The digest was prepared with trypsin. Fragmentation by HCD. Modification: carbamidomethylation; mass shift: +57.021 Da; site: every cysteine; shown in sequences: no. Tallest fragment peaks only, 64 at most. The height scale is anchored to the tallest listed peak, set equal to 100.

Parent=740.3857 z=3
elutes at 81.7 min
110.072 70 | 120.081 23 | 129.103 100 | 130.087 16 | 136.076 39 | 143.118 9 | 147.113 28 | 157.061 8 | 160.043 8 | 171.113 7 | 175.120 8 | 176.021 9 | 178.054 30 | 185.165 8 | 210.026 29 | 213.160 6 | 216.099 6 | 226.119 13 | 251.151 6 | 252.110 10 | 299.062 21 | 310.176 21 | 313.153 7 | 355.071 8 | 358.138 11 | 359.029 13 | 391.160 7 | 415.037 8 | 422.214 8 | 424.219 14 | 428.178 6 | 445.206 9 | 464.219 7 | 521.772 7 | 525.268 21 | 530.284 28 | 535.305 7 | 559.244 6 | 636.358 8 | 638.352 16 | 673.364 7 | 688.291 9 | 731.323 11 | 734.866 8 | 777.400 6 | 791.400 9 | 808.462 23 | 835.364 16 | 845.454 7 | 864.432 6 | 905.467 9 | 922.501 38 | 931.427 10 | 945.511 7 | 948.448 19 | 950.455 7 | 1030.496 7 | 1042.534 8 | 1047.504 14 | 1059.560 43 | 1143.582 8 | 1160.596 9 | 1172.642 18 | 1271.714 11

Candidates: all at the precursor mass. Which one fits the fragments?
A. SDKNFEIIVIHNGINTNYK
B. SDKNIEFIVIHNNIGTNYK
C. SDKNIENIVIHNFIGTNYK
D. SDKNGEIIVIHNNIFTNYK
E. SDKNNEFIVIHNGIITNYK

Result: E, SDKNNEFIVIHNGIITNYK. Matched b and y ion counts: 5 for A, 5 for B, 5 for C, 6 for D and 21 for E.

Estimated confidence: 0.99
Labelled peaks: 110.072 = H immonium; 120.081 = F immonium; 129.103 = y1-H2O; 130.087 = y1-NH3; 136.076 = Y immonium; 143.118 = internal GI-CO; 147.113 = y1; 171.113 = internal GI; 185.165 = internal IV-CO; 213.160 = internal IV; 216.099 = internal TN; 251.151 = internal IH; 252.110 = internal HN; 310.176 = y2; 313.153 = b3-H2O; 358.138 = internal NNE; 391.160 = internal NEF; 422.214 = internal IHNG; 424.219 = y3; 428.178 = b4-NH3; 445.206 = b4; 521.772 = y9-NH3^2+; 525.268 = y4; 530.284 = y9^2+; 559.244 = b5; 636.358 = y11^2+; 638.352 = y5; 688.291 = b6; 734.866 = b13^2+; 791.400 = b14^2+; 808.462 = y7; 835.364 = b7; 905.467 = y8-NH3; 922.501 = y8; 931.427 = b8-NH3; 948.448 = b8; 1030.496 = b9-NH3; 1042.534 = y9-NH3; 1047.504 = b9; 1059.560 = y9; 1143.582 = b10-NH3; 1160.596 = b10; 1172.642 = y10; 1271.714 = y11